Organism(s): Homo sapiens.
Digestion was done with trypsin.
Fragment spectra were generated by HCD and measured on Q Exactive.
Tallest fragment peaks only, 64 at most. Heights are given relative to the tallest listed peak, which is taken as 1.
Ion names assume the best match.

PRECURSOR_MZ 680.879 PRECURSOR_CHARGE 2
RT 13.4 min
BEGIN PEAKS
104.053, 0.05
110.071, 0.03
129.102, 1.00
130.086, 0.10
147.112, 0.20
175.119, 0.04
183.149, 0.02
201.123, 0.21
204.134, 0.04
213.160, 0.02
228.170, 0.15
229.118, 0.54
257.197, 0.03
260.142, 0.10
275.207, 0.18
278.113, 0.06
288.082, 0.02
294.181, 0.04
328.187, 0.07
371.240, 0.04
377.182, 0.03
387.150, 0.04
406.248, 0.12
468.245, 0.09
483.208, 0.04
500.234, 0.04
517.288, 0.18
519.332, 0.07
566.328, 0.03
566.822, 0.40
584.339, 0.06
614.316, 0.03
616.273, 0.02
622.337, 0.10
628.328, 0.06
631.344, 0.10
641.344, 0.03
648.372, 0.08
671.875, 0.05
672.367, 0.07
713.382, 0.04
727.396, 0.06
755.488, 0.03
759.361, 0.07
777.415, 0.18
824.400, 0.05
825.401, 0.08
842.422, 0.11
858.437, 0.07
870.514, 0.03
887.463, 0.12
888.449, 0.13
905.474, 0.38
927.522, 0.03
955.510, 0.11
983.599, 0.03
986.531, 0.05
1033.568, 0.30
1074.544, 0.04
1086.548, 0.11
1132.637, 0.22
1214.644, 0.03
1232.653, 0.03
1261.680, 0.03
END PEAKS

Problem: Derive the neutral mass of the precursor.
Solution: From (m/z − 1.00728) × 2 we get 1359.743 Da.

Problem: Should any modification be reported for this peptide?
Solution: No modification to report.

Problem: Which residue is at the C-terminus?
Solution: K (lysine).

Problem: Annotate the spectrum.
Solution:
104.053  immonium M
129.102  y1-H2O
130.086  y1-NH3
147.112  y1
201.123  a2
228.170  int. VK
229.118  b2
257.197  y2-H2O
260.142  int. MK
275.207  y2
328.187  b3
387.150  int. QEE
406.248  y3
500.234  int. QEEI
517.288  y8 2+
519.332  y4
566.328  b5-H2O
566.822  y9 2+
584.339  b5
622.337  y10-H2O 2+
631.344  y10 2+
648.372  y5
671.875  precursor-H2O 2+
672.367  precursor-NH3 2+
713.382  b6
777.415  y6
825.401  b7-NH3
842.422  b7
887.463  y7-H2O
888.449  y7-NH3
905.474  y7
955.510  b8
1033.568  y8
1086.548  b9
1132.637  y9
1214.644  b10
1261.680  y10

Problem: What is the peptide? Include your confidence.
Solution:
#1 VEVKQEEIMKK (confident, 99%)

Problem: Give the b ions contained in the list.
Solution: b2, b3, b5, b6, b7, b8, b9 and b10.

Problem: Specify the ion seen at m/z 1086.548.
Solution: mz=1086.548; ion=b9; description=the first 9 residues (VEVKQEEIM), charge 1+

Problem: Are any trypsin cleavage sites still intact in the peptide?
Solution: 2 altogether: after K4 and K10.